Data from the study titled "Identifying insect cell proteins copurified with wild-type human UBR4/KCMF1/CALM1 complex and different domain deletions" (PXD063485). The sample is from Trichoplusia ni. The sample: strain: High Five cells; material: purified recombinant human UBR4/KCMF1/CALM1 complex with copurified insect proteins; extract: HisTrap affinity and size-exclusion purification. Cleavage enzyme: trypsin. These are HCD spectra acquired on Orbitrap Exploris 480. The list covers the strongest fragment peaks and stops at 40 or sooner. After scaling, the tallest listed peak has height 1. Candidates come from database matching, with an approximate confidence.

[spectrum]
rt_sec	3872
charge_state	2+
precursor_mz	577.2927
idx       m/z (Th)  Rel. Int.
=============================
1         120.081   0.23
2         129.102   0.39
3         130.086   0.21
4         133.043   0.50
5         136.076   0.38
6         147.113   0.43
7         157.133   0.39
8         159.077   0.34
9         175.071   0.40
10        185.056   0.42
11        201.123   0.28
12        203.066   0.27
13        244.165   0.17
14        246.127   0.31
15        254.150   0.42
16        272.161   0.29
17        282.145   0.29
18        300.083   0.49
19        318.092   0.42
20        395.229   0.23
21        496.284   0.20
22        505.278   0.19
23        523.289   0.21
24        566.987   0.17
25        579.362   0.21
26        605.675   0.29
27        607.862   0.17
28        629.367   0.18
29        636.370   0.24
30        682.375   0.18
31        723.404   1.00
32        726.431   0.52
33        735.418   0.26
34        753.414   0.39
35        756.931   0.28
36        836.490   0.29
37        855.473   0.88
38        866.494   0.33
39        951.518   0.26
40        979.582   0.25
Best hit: DSDLSIQTFK
ID confidence: 0.99
Mass error: +4.0 ppm; Intensity explained: 43%; Backbone bonds with an ion: 7 of 9; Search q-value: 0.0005; Taxon: Trichoplusia ni; Observed mass: 1152.571 Da; Order taken from the database: D1-S2, T8-F9
Fragment annotation: 147.113 y1 | 395.229 y3 | 523.289 y4 | 636.370 y5 | 723.404 y6 | 836.490 y7 | 951.518 y8 | 203.066 b2 | 318.092 b3 | 129.102 y1-H2O | 130.086 y1-NH3 | 505.278 y4-H2O | 185.056 b2-H2O | 300.083 b3-H2O | 175.071 a2 | 120.081 imm. F